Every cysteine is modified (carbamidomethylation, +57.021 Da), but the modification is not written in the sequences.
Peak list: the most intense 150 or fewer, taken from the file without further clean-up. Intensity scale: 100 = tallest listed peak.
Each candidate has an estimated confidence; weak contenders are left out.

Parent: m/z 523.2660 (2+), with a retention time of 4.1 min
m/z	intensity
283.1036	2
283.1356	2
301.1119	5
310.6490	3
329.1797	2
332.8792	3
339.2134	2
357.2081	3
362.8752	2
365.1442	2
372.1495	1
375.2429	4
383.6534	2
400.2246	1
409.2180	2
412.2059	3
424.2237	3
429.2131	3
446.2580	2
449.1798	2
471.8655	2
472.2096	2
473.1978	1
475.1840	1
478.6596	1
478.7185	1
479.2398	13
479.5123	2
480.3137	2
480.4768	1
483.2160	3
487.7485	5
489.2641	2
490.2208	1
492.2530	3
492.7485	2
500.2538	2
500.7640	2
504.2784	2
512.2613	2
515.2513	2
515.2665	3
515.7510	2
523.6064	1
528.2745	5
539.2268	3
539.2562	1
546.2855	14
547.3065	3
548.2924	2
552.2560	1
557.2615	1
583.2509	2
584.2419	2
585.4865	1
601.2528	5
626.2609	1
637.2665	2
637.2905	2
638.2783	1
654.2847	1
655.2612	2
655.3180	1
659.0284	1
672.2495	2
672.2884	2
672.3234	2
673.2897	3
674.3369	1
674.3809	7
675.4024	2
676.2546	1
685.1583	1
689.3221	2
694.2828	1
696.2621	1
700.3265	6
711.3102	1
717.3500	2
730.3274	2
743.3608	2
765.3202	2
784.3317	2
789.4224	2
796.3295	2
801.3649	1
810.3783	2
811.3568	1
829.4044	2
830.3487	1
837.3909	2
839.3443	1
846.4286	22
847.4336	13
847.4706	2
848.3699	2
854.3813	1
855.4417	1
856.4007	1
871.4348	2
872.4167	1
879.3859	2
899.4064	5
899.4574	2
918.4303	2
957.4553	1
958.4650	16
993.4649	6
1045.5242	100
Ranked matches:
#1 AQGDKGDQVK [99%]
Intensity explained: 55%
Species: Caulobacter vibrioides
Observed mass: 1044.517 Da
Stretches of unproven order: Q8-V9
Explained peaks: 301.1119 is int(QGD) | 329.1797 is y6-NH3++ | 357.2081 is y3-NH3 | 372.1495 is b4 | 479.2398 is y9-NH3++ | 483.2160 is b5-NH3 | 487.7485 is y9++ | 489.2641 is y4 | 500.2538 is b5 | 528.2745 is y5-H2O | 539.2562 is b6-H2O | 546.2855 is y5 | 557.2615 is b6 | 654.2847 is b7-H2O | 655.2612 is b7-NH3 | 672.2884 is b7 | 674.3809 is y6 | 789.4224 is y7 | 829.4044 is y8-NH3 | 846.4286 is y8 | 847.4336 is y8 isotope | 899.4064 is b9 | 957.4553 is y9-NH3 | 1045.5242 is precursor

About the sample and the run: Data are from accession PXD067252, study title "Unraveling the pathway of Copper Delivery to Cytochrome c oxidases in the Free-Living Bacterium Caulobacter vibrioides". The biological source of the sample is Caulobacter vibrioides NA1000. Recorded for this sample: strain: NA1000; material: whole cells. Proteins were cut into peptides with trypsin. For these measurements the instrument was timsTOF Pro.